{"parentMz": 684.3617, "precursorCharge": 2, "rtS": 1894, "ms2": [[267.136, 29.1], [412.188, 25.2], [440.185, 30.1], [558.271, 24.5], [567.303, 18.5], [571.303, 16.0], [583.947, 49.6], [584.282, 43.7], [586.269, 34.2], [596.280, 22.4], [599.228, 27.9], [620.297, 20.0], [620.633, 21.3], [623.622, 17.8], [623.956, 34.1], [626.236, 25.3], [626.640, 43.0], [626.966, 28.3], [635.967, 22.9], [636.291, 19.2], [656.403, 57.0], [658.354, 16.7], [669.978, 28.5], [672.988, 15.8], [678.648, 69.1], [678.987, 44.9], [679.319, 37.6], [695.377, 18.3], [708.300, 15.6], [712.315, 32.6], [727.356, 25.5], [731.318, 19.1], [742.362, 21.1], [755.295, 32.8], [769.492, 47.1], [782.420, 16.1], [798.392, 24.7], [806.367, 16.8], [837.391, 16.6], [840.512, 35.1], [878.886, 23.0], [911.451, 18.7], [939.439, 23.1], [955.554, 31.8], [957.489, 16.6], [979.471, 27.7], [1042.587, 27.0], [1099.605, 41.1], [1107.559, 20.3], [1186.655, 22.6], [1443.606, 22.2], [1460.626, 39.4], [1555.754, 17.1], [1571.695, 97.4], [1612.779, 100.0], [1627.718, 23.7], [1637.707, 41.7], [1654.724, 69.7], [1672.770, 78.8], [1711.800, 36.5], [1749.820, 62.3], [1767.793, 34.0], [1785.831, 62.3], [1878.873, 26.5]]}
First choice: LFKPAVIADSGSY 0.99
PTMs: none; Monoisotopic mass: 1366.7133 Da; Error: -3.2 ppm; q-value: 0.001; Protein match: V-set and immunoglobulin domain-containing protein 4 (VSIG4, Q9Y279); Location: 197-209; Taxon: Homo sapiens; Observed mass: 1366.709 Da
Ion assignments: y(6) at 599.228; b(6) at 656.403; y(7) at 712.315; b(7) at 769.492; b(9) at 955.554; y(10) at 979.471; b(10) at 1042.587; b(11) at 1099.605; y(11) at 1107.559; b(12) at 1186.655

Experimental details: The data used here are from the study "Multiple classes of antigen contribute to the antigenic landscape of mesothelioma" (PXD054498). Origin (species): Homo sapiens. The sample: material: pleural effusion cells; clinical group: epithelioid malignant pleural mesothelioma; extract: HLA class I peptides (W6/32 immunoprecipitation). The samples were not digested with a protease. The instrument was Bruker Daltonics timsTOF series.